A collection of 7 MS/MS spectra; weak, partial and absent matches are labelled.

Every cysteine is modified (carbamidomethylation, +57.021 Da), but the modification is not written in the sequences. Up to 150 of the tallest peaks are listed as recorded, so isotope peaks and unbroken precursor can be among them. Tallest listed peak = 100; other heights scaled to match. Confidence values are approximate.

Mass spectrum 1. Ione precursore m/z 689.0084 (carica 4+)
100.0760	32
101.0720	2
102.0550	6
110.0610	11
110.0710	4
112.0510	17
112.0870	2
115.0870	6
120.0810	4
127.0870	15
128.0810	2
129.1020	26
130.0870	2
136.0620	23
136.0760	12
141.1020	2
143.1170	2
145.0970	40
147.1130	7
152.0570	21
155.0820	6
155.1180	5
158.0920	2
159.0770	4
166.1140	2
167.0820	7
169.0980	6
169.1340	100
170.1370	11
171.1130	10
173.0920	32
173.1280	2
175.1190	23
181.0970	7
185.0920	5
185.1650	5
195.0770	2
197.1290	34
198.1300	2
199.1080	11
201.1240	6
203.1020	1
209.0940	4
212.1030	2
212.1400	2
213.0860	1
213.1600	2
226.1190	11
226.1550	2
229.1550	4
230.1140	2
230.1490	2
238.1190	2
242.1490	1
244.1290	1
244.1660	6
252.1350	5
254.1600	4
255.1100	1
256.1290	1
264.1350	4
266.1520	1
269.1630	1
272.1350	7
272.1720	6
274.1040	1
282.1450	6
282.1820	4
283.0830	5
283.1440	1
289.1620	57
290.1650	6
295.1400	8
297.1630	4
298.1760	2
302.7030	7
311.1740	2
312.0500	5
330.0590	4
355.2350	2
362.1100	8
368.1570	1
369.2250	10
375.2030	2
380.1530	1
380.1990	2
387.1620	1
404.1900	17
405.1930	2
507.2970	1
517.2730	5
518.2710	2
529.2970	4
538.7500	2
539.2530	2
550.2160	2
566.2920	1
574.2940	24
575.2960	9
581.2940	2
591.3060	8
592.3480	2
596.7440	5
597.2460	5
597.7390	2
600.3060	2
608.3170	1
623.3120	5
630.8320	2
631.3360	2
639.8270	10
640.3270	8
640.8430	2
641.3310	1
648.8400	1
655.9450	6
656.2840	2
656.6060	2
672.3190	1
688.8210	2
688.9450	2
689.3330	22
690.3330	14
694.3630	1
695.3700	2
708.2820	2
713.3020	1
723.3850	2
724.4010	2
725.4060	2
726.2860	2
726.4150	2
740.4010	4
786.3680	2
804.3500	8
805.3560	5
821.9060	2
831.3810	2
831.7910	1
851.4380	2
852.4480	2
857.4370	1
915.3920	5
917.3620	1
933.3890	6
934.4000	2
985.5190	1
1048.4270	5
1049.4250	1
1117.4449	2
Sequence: unknown

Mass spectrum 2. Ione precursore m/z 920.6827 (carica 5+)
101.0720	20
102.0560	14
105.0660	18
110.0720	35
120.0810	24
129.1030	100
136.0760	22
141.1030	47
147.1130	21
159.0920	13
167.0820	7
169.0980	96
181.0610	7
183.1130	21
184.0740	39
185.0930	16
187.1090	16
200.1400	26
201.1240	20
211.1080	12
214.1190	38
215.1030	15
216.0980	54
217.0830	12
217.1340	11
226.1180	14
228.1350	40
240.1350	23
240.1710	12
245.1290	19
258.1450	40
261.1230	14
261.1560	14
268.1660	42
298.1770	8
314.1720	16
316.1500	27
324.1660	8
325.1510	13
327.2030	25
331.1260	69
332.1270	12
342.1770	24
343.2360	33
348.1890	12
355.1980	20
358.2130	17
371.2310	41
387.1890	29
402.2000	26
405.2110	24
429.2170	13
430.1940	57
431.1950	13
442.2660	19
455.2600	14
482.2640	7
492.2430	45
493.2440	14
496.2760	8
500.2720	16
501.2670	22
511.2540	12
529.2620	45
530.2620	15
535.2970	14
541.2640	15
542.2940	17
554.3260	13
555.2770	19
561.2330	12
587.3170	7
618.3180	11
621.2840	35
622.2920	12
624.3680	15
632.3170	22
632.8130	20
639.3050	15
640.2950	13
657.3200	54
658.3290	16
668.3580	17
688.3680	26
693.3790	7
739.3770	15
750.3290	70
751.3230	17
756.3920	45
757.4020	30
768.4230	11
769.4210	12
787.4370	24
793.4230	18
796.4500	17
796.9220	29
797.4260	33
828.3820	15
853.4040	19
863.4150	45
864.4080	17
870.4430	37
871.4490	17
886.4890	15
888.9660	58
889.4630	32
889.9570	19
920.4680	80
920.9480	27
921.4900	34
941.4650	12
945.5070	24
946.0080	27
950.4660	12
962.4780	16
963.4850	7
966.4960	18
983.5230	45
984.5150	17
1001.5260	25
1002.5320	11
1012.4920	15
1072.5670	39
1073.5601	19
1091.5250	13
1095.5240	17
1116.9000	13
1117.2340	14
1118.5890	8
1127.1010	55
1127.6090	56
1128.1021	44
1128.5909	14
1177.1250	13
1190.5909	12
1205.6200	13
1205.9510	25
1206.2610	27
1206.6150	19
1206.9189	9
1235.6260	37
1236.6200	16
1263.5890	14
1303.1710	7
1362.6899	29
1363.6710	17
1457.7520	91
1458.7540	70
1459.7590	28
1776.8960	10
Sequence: unassigned

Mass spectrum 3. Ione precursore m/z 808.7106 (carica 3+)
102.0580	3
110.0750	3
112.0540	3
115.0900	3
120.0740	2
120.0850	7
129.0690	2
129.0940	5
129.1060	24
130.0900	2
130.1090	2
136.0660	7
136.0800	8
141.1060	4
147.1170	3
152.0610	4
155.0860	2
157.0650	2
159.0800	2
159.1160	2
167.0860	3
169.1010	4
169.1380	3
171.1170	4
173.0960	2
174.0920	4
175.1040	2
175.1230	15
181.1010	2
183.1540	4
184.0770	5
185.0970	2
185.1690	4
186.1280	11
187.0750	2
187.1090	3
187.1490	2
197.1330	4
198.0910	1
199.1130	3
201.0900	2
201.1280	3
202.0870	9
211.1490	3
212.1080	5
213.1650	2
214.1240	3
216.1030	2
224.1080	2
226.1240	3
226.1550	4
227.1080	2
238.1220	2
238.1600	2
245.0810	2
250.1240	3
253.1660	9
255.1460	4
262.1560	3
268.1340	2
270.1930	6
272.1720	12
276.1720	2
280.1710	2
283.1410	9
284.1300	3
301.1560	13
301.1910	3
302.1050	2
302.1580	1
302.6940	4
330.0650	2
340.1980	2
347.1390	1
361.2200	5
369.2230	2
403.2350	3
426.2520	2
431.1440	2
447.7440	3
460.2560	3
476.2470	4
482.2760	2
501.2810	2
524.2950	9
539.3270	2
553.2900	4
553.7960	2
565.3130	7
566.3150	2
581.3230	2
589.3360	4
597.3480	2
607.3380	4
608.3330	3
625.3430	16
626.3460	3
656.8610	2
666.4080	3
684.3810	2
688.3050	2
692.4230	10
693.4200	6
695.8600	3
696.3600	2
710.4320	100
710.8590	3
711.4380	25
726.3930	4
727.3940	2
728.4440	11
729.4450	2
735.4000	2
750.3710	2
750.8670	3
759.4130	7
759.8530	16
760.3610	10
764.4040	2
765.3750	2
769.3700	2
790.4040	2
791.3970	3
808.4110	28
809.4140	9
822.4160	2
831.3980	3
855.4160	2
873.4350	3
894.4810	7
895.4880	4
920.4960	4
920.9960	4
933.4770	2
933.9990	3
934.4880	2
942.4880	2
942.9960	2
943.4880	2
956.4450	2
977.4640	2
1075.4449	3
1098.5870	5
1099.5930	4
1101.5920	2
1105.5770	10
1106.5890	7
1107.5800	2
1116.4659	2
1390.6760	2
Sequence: unassigned

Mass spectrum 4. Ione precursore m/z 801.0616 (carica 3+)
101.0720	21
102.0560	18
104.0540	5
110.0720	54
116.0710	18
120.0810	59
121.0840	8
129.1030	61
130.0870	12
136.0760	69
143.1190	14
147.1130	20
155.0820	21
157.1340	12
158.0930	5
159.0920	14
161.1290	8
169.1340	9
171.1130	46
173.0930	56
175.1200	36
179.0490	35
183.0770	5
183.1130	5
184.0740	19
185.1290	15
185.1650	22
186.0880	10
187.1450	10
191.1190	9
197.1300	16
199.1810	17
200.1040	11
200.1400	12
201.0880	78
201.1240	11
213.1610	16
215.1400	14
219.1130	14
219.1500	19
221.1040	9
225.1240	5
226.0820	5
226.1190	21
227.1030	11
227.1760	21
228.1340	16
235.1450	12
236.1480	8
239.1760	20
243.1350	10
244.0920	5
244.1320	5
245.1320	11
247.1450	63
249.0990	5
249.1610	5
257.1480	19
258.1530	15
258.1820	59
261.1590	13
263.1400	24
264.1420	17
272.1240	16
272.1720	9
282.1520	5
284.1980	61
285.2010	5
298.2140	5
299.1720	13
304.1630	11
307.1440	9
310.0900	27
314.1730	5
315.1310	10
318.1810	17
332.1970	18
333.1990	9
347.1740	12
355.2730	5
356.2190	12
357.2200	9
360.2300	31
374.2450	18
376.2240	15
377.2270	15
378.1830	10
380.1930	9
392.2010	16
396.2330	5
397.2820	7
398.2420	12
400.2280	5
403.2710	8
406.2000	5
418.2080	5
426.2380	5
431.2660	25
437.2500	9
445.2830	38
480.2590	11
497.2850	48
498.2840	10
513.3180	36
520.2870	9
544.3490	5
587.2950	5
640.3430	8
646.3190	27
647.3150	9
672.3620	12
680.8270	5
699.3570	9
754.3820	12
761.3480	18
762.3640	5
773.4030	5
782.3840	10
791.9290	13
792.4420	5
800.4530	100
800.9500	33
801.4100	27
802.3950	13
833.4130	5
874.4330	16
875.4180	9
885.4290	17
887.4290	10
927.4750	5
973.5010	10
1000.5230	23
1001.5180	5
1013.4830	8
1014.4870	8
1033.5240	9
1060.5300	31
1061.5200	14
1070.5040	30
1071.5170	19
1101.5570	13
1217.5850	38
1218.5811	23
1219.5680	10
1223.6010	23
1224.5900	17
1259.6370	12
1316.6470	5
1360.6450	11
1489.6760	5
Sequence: no reliable match

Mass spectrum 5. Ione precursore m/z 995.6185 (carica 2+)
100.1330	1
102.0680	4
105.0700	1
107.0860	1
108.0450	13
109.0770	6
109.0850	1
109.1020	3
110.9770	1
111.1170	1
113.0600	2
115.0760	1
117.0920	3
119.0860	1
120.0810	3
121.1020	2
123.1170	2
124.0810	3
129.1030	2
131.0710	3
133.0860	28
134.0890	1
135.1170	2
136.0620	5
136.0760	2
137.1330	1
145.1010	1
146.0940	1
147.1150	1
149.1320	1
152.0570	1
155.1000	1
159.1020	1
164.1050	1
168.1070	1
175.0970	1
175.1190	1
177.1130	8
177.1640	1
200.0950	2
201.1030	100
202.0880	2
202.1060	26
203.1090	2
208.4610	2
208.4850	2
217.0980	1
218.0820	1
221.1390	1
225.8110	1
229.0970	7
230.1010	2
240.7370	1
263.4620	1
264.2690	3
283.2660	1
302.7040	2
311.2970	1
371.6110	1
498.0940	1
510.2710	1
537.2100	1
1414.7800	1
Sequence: unidentified

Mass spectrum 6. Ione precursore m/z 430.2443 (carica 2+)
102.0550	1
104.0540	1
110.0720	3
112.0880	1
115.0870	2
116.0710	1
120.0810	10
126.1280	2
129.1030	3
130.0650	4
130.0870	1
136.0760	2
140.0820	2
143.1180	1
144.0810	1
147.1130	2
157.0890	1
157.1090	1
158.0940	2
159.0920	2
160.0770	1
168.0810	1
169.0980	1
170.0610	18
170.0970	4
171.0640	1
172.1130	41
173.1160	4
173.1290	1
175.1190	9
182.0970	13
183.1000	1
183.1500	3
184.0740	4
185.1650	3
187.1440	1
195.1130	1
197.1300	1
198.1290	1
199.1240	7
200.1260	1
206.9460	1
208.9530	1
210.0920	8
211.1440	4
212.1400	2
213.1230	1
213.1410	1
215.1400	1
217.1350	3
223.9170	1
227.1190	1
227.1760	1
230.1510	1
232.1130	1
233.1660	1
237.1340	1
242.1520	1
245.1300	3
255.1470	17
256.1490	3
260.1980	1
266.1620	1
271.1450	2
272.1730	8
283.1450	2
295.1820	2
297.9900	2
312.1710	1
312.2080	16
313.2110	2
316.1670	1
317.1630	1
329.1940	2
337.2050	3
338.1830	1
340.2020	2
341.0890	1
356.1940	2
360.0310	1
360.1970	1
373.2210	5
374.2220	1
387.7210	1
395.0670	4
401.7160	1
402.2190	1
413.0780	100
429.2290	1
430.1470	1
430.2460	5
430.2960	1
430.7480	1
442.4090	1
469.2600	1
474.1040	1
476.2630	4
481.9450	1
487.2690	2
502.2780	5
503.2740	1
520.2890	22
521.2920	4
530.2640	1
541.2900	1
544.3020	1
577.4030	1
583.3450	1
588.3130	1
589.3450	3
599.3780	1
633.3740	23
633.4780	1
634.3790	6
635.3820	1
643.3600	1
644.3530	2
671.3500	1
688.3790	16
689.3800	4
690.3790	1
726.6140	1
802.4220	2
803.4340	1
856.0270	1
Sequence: RSSRTPR, possible
Labelled peaks:
ion	m/z
y1 +R	175.1190
y2 +P	272.1730
y3 +T	373.2210
b4	487.2690
b5 +T	588.3130
y1-H2O	157.1090
y1-NH3	158.0940
y2-NH3	255.1470
y3-NH3	356.1940
b4-H2O	469.2600
precursor++	430.2460
imm R-NH3	112.0880
y2-NH3 M+1	256.1490
y3 M+1	374.2220
precursor++ M+1	430.7480

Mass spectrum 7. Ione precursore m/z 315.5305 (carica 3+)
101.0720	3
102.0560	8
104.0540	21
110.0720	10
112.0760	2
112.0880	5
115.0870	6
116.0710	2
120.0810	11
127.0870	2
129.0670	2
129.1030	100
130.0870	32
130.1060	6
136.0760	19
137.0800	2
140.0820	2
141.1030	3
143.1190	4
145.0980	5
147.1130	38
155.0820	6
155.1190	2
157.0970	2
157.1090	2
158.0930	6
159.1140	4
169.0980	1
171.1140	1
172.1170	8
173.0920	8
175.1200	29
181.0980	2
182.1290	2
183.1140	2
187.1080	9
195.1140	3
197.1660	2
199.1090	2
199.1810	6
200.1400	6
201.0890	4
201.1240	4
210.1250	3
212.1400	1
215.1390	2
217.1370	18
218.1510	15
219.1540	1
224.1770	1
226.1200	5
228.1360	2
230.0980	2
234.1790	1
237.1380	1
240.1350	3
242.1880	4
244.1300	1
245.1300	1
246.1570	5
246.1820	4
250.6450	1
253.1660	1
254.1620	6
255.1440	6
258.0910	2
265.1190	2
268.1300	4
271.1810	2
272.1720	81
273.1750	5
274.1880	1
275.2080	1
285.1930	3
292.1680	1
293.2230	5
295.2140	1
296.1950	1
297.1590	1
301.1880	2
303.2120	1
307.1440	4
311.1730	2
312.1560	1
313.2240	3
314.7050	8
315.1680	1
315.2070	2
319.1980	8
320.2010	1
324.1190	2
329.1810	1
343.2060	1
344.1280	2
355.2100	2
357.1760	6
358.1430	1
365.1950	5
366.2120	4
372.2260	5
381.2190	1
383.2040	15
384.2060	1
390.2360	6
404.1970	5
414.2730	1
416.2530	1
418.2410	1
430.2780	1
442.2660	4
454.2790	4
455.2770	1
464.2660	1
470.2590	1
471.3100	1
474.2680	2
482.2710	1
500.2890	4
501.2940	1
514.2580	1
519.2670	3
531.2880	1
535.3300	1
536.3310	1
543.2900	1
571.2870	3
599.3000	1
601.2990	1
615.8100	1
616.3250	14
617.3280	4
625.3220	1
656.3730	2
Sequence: LKAELATAK, confident
Labelled peaks:
ion	m/z
y1 +K	147.1130
y2 +A	218.1510
y3 +T	319.1980
y4 +A	390.2360
y8++	416.2530
b2 +LK	242.1880
b3 +A	313.2240
b4 +E	442.2660
y1-H2O	129.1030
y1-NH3	130.0870
y2-H2O	200.1400
y2-NH3	201.1240
y3-H2O	301.1880
y4-H2O	372.2260
y4-NH3++	187.1080
b2-H2O	224.1770
b3-H2O	295.2140
b3-NH3	296.1950
a4	414.2730
imm E	102.0560
y1-H2O M+1	130.1060
y2 M+1	219.1540
y3 M+1	320.2010

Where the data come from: Sampled organism(s): Neurospora crassa. The proteins had been digested by trypsin. Measurements were performed with Q Exactive as the instrument.